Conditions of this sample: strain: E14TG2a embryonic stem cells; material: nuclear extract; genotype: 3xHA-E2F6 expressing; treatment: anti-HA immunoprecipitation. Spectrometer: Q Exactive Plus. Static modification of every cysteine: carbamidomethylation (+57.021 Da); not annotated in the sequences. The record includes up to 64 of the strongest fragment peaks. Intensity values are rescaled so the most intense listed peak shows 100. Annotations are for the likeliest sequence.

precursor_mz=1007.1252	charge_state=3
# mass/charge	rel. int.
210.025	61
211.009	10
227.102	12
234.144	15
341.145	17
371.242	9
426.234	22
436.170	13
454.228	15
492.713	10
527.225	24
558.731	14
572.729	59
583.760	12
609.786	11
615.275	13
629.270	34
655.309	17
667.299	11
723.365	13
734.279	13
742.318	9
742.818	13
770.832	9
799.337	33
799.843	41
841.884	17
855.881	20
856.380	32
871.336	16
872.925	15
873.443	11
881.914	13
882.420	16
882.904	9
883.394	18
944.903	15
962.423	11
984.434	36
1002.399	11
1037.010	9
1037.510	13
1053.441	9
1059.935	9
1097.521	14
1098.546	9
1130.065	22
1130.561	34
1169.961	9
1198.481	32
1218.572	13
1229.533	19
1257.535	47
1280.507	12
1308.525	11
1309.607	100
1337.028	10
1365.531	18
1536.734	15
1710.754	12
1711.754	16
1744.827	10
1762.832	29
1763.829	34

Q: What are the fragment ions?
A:
  227.10 internal PE
  234.14 y2
  341.15 internal PEGG
  436.17 b7^2+
  454.23 internal PEGGL
  492.71 b8^2+
  572.73 b9^2+
  629.27 b10^2+
  655.31 y11^2+
  723.37 y6
  734.28 b6
  742.32 b12^2+
  742.82 b12^2+ iso1
  770.83 b13^2+
  799.34 b14^2+
  799.84 b14^2+ iso1
  855.88 b15^2+
  856.38 b15^2+ iso1
  871.34 b7
  881.91 y16^2+
  882.42 y16^2+ iso1
  883.39 y7
  1097.52 y9
  1229.53 a10
  1257.54 b10
  1309.61 y11
  1536.73 y14
  1710.75 b15
  1711.75 b15 iso1
  1744.83 y16-18
  1762.83 y16
  1763.83 y16 iso1

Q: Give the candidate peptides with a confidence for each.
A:
- MESRDDHLCLPEGGLPDITCENFVSK, 99%

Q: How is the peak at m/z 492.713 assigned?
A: You are looking at b8^2+ at m/z 492.713, which corresponds to the first 8 residues (MESRDDHL), charge 2+.

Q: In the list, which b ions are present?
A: b6, b7, b8, b9, b10, b12, b13, b14 and b15.

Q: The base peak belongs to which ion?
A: At m/z 1309.607 the ion is y11, which denotes the last 11 residues (PDITCENFVSK), charge 1+.

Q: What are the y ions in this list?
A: y2, y6, y7, y9, y11, y14 and y16.